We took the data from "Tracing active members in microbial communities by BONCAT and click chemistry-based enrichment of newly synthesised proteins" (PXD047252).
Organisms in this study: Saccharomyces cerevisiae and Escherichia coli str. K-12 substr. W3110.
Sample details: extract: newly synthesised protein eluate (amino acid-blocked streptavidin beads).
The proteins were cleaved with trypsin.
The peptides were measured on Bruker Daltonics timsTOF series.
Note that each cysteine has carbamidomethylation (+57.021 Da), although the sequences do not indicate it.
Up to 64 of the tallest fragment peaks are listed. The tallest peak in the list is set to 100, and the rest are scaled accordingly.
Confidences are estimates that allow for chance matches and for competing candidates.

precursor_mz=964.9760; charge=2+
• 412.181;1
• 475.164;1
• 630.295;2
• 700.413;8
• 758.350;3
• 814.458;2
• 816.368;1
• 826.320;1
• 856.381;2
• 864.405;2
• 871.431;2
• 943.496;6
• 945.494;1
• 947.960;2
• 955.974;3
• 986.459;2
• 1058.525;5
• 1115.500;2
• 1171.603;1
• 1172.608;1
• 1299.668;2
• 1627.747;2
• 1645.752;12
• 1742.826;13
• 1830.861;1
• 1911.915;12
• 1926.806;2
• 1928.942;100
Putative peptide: IAVCGEQLDENGQNLIR
Confidence in the match: 90%
PTMs: only the fixed ones
Molecular formula: C79H133N25O29S
Monoisotopic mass: 1927.9422 Da
Mass error: -2.4 ppm
Share of listed intensity explained: 81%
Backbone bonds with an ion: 7 of 16
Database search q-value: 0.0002
Measured neutral mass: 1927.937 Da
Specificity: one end was not made by the enzyme
Interpreted peaks: 475.164 internal CGEQ, 630.295 b_6, 700.413 y_6, 758.350 b_7, 814.458 y_7, 864.405 y_15-NH3++, 871.431 b_8, 943.496 y_8, 955.974 p-H2O++, 986.459 b_9, 1058.525 y_9, 1115.500 b_10, 1171.603 y_10, 1172.608 y_10 13C, 1299.668 y_11, 1627.747 y_14-H2O, 1645.752 y_14, 1928.942 p